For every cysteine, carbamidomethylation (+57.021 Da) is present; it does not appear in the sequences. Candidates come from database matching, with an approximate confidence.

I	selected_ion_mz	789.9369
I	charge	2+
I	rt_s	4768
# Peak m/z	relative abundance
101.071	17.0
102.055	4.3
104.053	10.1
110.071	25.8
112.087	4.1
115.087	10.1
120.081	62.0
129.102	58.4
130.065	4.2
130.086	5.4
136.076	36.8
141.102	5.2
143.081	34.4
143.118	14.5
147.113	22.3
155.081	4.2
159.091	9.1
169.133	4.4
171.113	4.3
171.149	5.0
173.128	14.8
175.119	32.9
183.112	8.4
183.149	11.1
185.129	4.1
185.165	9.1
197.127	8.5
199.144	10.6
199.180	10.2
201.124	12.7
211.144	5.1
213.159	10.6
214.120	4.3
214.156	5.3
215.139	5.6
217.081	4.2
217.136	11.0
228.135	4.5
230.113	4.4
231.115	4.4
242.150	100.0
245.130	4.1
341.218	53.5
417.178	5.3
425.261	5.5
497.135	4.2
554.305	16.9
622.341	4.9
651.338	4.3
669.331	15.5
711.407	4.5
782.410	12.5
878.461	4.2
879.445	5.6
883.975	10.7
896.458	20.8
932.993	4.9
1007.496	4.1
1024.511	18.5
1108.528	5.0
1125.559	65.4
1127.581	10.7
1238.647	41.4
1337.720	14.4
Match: (+43.01)-VVVITQNIDELHR - firm, 99%
Molecular formula: C68H115N21O22 | Monoisotopic mass: 1577.8526 Da | Mass error: +4.2 ppm | Share of listed intensity explained: 59% | Cleavages seen: 11 of 12 | Source protein: NAD-dependent protein deacylase sirtuin-5, mitochondrial (SIRT5, Q9NXA8) | Protein positions: 135-147 | Observed mass: 1577.859 Da
Matched peaks: immonium Q (101.071), immonium E (102.055), immonium H (110.071), immonium R-NH3 (112.087), a1 (115.087), b1 (143.081), internal VV-CO (171.149), y1 (175.119), internal VI-CO (185.165), internal IT-H2O (197.127), internal VV (199.144), internal VI (213.159), a2 (214.156), internal IT (215.139), internal NI (228.135), internal TQ (230.113), b2 (242.150), b3 (341.218), y3 (425.261), y4 (554.305), y5 (669.331), y6 (782.410), y7 (896.458), y8-NH3 (1007.496), y8 (1024.511), y9-NH3 (1108.528), y9 (1125.559), y10 (1238.647), y11 (1337.720)

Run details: Organism of origin: Homo sapiens. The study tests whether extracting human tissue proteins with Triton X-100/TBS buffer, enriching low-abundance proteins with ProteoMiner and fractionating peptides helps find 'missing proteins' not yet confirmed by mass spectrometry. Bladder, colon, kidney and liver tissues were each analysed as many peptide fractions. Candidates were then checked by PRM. Experimental condition: material: liver tissue; method: LC-MS/MS, Q Exactive HF. The peptides come from proteins digested with trypsin. Tandem mass spectra were obtained by HCD.